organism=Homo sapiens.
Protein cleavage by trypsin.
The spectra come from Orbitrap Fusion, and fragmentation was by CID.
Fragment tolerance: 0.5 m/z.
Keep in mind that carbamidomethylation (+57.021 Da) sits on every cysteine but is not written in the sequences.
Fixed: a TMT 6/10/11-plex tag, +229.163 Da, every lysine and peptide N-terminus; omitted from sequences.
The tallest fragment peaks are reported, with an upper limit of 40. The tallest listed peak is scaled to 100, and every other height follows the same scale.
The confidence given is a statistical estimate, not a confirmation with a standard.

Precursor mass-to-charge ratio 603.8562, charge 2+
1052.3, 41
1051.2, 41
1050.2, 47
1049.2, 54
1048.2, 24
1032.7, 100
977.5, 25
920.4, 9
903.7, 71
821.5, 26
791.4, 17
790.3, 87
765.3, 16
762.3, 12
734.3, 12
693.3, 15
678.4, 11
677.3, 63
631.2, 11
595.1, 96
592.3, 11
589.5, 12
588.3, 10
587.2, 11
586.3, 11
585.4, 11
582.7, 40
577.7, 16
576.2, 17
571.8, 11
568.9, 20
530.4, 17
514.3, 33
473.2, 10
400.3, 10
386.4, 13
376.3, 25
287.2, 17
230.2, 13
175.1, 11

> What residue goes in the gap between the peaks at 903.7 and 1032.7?
The spacing of 129.0 matches glutamate (E), whose residue mass is 129.0.

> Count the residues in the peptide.
Length: 8 residues.

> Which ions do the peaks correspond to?
175.1 (y(1) +R) | 530.4 (y(4) +LIE) | 693.3 (y(5) +Y) | 821.5 (y(6) +Q) | 920.4 (y(7) +V) | 287.2 (b(1) +G) | 386.4 (b(2) +V) | 514.3 (b(3) +Q) | 677.3 (b(4) +Y) | 790.3 (b(5) +L) | 903.7 (b(6) +I) | 1032.7 (b(7) +E) | 595.1 (precursor-H2O²⁺) | 678.4 (b(4) M+1) | 791.4 (b(5) M+1)

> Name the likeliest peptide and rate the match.
GVQYLIER
Estimated probability: 99%

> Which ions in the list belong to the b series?
b1, b2, b3, b4, b5, b6 and b7.

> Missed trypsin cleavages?
There are none.